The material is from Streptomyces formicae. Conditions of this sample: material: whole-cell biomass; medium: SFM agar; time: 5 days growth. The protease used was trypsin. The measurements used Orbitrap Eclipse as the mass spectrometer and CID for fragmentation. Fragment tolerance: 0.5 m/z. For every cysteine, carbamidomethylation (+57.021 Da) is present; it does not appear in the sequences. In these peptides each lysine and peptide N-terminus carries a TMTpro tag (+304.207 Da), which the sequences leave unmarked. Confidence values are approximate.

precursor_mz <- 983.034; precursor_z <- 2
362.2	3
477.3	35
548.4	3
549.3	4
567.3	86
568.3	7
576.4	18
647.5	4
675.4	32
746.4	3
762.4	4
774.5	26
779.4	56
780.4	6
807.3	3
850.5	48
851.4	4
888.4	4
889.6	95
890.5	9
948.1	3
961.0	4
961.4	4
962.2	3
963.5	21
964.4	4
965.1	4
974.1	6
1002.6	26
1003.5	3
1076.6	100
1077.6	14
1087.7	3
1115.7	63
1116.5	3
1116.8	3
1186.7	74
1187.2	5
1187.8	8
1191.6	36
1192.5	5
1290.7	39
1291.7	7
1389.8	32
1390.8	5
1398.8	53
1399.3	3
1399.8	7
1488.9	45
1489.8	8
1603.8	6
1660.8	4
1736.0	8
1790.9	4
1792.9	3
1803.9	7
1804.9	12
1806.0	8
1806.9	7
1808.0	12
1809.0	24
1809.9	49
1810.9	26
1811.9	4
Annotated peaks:
567.3: y5
779.4: y7
850.5: y8
963.5: y9
1076.6: y10
1191.6: y11
1290.7: y12
1389.8: y13
1488.9: y14
1603.8: y15
362.2: b1
477.3: b2
576.4: b3
675.4: b4
774.5: b5
889.6: b6
1002.6: b7
1115.7: b8
1186.7: b9
1398.8: b11
1790.9: b15
549.3: y5-18
762.4: y7-17
548.4: a3
647.5: a4
746.4: a5
1087.7: a8
974.1: parent-18^2
568.3: y5+i
780.4: y7+i
851.4: y8+i
890.5: b6+i
964.4: y9+i
1003.5: b7+i
1077.6: y10+i
1192.5: y11+i
1291.7: y12+i
1390.8: y13+i
1489.8: y14+i
Leading candidate: GDVVVDLLAPDGTAYR
Confidence in the match: 99%
Molecular formula: C81[13C]7H142N20[15N]2O28; Monoisotopic mass: 1964.0539 Da; Intensity explained: 82%; From protein: Aminopeptidase Y (Arg, Lys, Leu preference) (KY5_6276c, A0A291QII5); Species: Streptomyces formicae; Neutral mass: 1964.053 Da